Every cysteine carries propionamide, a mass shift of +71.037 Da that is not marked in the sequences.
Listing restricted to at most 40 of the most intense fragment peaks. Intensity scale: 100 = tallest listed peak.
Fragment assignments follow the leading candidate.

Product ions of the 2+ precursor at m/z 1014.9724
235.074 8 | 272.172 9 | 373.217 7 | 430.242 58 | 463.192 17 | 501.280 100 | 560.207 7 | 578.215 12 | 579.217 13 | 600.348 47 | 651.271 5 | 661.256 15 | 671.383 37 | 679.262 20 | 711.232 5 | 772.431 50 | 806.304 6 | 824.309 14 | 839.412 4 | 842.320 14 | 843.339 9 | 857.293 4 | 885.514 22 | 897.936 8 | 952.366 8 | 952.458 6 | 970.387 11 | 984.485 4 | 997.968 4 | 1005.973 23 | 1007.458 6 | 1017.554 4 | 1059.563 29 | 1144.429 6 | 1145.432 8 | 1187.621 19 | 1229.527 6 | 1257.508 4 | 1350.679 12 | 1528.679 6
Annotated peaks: 272.172 (y2 +PR); 373.217 (y3 +T); 430.242 (y4 +G); 501.280 (y5 +A); 600.348 (y6 +V); 671.383 (y7 +A); 772.431 (y8 +T); 885.514 (y9 +L); 1059.563 (y10 +C); 1187.621 (y11 +Q); 1350.679 (y12 +Y); 897.936 (y16++); 235.074 (b2 +SM[+15.9949]); 463.192 (b4 +ID); 578.215 (b5 +D); 679.262 (b6 +T); 842.320 (b7 +Y); 970.387 (b8 +Q); 1144.429 (b9 +C); 1257.508 (b10 +L); 1528.679 (b13 +TAV); 560.207 (b5-H2O); 661.256 (b6-H2O); 824.309 (b7-H2O); 952.366 (b8-H2O); 1005.973 (precursor-H2O++); 1145.432 (b9 isotope)
Putative peptide: SM[+15.9949]IDDTYQCLTAVAGTPR, probability 0.99
Molecular formula: C84H137N23O31S2
Monoisotopic mass: 2027.9292 Da
Precursor mass error: +0.5 ppm
Protein match: Neurochondrin (NCDN, Q9UBB6)
Protein's organism: Homo sapiens
Residues whose order the peaks leave open: S1-M2, I3-D4, P17-R18

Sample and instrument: The sample was sourced from Homo sapiens. Recorded for this sample: material: cerebral cortex; clinical group: chronic traumatic encephalopathy; extract: sarkosyl-insoluble fraction. Digestion enzyme: trypsin. Instrument for these spectra: timsTOF Pro.